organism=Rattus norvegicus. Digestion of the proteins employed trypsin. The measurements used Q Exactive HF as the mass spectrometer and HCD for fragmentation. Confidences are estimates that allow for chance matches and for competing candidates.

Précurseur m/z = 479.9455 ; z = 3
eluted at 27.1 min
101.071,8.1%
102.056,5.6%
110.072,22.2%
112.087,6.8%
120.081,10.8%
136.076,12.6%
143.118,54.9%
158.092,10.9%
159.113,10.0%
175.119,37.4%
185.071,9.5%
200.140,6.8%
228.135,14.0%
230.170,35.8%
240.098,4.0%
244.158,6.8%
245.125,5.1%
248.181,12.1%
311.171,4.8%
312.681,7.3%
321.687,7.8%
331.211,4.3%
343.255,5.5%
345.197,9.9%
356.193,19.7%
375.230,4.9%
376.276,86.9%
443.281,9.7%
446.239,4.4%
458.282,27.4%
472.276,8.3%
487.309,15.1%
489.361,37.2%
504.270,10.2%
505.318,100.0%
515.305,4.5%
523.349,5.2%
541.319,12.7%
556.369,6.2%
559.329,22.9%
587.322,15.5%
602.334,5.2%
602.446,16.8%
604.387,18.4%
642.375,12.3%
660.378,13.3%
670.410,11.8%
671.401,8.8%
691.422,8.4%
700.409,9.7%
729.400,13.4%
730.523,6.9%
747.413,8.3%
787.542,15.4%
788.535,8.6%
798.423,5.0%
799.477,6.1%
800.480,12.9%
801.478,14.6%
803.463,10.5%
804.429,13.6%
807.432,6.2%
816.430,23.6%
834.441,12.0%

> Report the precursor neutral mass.
Take the m/z, subtract 1.00728, multiply what remains by 3, and you get 1436.815 Da.

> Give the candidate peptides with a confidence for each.
(tmt)-DLTTSSVEK(tmt) (confident)

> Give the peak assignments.
376.276: y1; 505.318: y2; 604.387: y3; 691.422: y4; 345.197: b1; 458.282: b2; 559.329: b3; 660.378: b4; 747.413: b5; 834.441: b6; 487.309: y2-H2O; 244.158: y2-H2O++; 541.319: b3-H2O; 729.400: b5-H2O; 816.430: b6-H2O; 102.056: immonium E; 230.170: intact tag

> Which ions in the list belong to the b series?
b1, b2, b3, b4, b5 and b6.

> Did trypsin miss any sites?
Missed sites: 0.

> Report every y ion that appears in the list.
y1, y2, y3 and y4.